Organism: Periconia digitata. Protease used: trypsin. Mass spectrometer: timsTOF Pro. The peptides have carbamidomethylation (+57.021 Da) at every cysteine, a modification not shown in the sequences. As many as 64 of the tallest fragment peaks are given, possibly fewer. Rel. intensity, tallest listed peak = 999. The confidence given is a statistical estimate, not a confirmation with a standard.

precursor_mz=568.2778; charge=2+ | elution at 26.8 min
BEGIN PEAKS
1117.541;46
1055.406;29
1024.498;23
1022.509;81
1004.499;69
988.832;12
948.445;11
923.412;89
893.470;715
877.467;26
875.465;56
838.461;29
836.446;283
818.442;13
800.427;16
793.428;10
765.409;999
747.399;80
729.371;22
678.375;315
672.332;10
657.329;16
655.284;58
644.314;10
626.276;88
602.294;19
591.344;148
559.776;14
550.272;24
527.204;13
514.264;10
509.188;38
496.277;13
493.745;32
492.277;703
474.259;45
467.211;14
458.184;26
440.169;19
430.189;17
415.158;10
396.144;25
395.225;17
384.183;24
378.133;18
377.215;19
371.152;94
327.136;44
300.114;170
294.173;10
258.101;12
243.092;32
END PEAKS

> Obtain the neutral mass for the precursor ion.
The expression (m/z − 1.00728) × 2 evaluates to 1134.541 Da.

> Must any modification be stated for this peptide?
Yes, as follows: acetylation on the N-terminus.

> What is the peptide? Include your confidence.
[Acetyl]-AEGASSVPTFK
Posterior probability: 99%

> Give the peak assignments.
765.409 y(7), 893.470 y(9), 492.277 y(4), 678.375 y(6), 836.446 y(8), 300.114 b(3), 591.344 y(5), 371.152 b(4), 626.276 b(7)-H2O, 1022.509 y(10), 747.399 y(7)-H2O, 1004.499 y(10)-H2O, 243.092 b(2), 458.184 b(5), 440.169 b(5)-H2O, 377.215 y(3)-H2O, 430.189 a(5), 395.225 y(3), 527.204 b(6)-H2O, 818.442 y(8)-H2O

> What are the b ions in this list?
b2, b3, b4 and b5.

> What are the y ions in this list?
y3, y4, y5, y6, y7, y8, y9 and y10.